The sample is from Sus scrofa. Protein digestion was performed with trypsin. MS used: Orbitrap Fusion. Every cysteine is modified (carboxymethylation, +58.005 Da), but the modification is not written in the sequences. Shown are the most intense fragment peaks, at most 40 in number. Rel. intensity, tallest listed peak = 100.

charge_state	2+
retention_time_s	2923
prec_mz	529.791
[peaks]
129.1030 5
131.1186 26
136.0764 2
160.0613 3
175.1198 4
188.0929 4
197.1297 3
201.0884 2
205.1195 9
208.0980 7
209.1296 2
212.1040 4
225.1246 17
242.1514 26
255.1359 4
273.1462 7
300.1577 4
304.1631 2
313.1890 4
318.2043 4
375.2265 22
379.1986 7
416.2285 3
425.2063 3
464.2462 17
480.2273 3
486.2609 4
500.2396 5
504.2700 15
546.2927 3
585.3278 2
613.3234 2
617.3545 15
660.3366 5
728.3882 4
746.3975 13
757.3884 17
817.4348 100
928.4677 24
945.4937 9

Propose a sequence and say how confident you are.
LQAEASQRR, almost certain

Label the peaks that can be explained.
mz,ion
175.1198,y1
617.3545,y5
746.3975,y6
817.4348,y7
945.4937,y8
242.1514,b2
313.1890,b3
728.3882,y6-H2O
928.4677,y8-NH3
464.2462,y8-H2O²⁺
225.1246,b2-NH3
425.2063,b4-NH3
201.0884,int(AE)

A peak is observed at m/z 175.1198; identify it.
You are looking at y1 at m/z 175.1198, which corresponds to the last residue (R), charge 1+.

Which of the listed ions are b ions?
b2 and b3.

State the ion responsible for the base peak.
Assignment for m/z 817.4348: y7, i.e. the last 7 residues (AEASQRR), charge 1+.